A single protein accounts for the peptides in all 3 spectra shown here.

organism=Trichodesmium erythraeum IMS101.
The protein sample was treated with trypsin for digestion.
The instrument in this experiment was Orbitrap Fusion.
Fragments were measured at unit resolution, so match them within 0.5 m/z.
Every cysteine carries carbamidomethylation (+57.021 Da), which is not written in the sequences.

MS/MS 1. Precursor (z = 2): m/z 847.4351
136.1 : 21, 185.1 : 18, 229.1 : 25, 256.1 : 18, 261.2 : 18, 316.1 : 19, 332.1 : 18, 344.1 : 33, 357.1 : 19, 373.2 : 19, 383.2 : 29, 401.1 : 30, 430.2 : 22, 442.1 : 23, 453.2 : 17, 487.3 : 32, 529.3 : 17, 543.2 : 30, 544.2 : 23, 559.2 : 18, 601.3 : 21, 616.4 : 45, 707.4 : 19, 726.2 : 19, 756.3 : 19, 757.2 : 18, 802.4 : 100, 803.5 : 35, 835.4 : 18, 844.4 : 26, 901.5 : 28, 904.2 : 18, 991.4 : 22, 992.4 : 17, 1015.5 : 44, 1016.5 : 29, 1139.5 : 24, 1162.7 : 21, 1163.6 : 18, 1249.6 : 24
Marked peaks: y7 = 802.4, y5 = 616.4, y9 = 1015.5, y7 M+1 = 803.5, b3 = 344.1, y4 = 487.3, y9 M+1 = 1016.5, y8 = 901.5, b2 = 229.1, y11 = 1249.6, y10 = 1162.7, a3 = 316.1, y3 = 373.2, y10 M+1 = 1163.6
Candidate: IDDTSFNVSVENLIK
Confidence: very high

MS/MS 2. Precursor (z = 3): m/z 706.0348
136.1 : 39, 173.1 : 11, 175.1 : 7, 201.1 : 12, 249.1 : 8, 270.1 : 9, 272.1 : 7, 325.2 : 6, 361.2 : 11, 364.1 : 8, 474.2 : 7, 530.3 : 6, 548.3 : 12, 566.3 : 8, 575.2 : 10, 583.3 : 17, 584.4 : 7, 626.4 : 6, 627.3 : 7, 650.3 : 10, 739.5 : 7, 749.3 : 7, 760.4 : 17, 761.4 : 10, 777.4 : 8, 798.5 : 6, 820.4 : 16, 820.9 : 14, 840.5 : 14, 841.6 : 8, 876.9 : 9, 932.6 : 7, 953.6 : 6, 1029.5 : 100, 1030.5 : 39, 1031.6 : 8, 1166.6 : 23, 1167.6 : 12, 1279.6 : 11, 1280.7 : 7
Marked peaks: y9 = 1029.5, imm Y = 136.1, y9 M+1 = 1030.5, y10 = 1166.6, y6 = 760.4, y14^2+ = 820.4, b2 = 201.1, y4 = 548.3, y10 M+1 = 1167.6, a2 = 173.1, y11 = 1279.6, y6 M+1 = 761.4, y15^2+ = 876.9, b3 = 364.1, y11 M+1 = 1280.7, y8 = 932.6, y2 = 272.1, y1 = 175.1, y4-H2O = 530.3
Candidate: EAYLSCILHPGDVLYIPR
Confidence: very high

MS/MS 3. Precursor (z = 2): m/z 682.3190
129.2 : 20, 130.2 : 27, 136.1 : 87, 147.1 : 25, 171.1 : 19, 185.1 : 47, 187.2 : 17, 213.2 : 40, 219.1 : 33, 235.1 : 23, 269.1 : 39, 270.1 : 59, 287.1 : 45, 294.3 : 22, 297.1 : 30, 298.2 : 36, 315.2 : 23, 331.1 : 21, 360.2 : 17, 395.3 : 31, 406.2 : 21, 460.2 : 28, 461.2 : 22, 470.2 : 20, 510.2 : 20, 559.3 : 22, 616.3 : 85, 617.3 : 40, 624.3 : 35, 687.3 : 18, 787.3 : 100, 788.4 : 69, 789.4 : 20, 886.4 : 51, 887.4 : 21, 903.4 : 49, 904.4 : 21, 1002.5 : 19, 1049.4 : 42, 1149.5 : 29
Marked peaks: y6 = 787.3, imm Y = 136.1, y7 = 886.4, a2 = 287.1, y8 = 1049.4, b2-NH3 = 298.2, y5 = 624.3, y3 = 395.3, b2-H2O = 297.1, b3-H2O = 460.2, y1 = 147.1, b2 = 315.2, y2 = 294.3, b4-H2O = 559.3, y7 M+1 = 887.4, y4 = 510.2
Candidate: QWYVYNDTFK
Confidence: very high

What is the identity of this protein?
Cupin 4 (Tery_3032, Q10ZZ1).

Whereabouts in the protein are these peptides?
QWYVYNDTFK (146-155), EAYLSCILHPGDVLYIPR (172-189), IDDTSFNVSVENLIK (239-253).

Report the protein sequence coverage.
43 of 385 residues covered (11%).